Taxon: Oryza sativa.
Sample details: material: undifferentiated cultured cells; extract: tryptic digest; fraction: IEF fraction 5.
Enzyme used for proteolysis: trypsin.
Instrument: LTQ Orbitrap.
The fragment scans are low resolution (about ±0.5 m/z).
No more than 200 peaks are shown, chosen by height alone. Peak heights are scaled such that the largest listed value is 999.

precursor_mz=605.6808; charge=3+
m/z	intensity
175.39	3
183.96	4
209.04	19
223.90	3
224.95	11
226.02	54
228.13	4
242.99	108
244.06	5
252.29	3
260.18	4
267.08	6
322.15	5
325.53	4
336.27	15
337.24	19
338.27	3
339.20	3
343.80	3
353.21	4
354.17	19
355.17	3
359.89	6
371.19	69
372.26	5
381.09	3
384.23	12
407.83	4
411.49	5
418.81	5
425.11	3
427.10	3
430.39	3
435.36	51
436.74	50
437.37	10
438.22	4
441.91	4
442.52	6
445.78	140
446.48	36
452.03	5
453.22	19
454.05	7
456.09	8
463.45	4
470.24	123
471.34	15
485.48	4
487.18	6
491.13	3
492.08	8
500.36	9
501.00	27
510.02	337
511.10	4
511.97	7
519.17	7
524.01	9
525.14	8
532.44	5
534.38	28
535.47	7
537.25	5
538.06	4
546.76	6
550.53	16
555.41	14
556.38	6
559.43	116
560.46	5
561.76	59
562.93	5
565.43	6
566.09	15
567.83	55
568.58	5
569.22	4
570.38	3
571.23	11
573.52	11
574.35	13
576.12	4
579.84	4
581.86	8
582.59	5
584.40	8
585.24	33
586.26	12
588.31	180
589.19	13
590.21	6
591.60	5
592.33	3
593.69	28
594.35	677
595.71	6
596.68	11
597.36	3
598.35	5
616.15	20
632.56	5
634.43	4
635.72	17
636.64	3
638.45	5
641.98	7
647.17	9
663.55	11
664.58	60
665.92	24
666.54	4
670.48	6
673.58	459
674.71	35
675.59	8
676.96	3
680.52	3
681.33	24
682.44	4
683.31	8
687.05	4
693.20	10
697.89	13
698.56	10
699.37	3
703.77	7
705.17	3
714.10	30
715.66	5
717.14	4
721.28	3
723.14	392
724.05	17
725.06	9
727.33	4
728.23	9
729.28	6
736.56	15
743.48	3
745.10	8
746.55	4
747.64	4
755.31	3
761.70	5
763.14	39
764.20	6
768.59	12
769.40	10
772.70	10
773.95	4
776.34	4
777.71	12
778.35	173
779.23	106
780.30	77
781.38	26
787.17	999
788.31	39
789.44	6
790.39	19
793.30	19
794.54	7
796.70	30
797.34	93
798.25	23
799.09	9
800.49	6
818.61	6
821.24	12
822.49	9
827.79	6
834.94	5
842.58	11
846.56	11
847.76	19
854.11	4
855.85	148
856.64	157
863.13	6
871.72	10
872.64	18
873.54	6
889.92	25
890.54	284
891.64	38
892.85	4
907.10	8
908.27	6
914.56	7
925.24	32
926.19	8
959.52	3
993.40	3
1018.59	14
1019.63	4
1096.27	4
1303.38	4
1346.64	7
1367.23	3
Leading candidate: NQQVDLVKPGTTVIFR
Match probability: 0.99
Calculated mass: 1814.0050 Da
Precursor mass error: +8.6 ppm
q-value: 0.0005
From protein: Single-stranded DNA binding protein Ssb-like OB fold domain-containing protein (OsJ_19812, A0A8J8YEH3)
Order taken from the database: P9-T12, I14-R16
Fragment assignments: 226.02: b2-NH3, 242.99: b2, 371.19: b3, 372.26: b3+i, 435.36: y3, 436.74: y8-H2O^2, 445.78: y8^2, 470.24: b4, 471.34: b4+i, 501.00: y9-H2O^2, 510.02: y9^2, 534.38: y4, 535.47: y4+i, 559.43: y10^2, 567.83: y15^3, 585.24: b5, 586.26: b5+i, 616.15: y11^2, 664.58: y12-H2O^2, 673.58: y12^2, 681.33: b6-NH3, 682.44: b6-NH3+i, 714.10: y13-H2O^2, 723.14: y13^2, 778.35: y14-H2O^2 or y14-NH3^2, 787.17: y14^2, 797.34: b7, 798.25: b7+i, 890.54: y8, 891.64: y8+i